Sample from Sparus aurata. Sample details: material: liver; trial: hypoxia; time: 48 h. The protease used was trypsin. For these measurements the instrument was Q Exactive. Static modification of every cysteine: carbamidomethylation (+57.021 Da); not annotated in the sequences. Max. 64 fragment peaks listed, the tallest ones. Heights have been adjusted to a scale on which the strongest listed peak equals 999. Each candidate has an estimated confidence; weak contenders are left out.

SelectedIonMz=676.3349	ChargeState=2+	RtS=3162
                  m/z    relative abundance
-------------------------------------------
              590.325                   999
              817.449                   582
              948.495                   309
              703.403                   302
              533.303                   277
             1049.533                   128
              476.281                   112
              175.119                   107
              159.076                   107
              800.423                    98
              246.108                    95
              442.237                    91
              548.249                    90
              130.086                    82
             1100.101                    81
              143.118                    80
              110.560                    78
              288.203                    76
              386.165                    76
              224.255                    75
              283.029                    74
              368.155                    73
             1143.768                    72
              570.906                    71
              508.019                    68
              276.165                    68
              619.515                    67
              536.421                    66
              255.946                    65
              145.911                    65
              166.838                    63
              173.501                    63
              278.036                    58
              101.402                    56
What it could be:
1) TGSGTMNLGGSLTR | almost certain, 99%
Mods: none | Formula: C53H94N18O21S | Calculated mass: 1350.6562 Da | Bond coverage: 11 of 13 | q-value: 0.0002 | Protein's organism: Sparus aurata | Order taken from the database: T1-G2, S11-L12
Fragment matches: b2 159.076 | y1 175.119 | b3 246.108 | y2 276.165 | b5-H2O 386.165 | y4 476.281 | y5 533.303 | y6 590.325 | y7 703.403 | y8-NH3 800.423 | y8 817.449 | y9 948.495 | y10 1049.533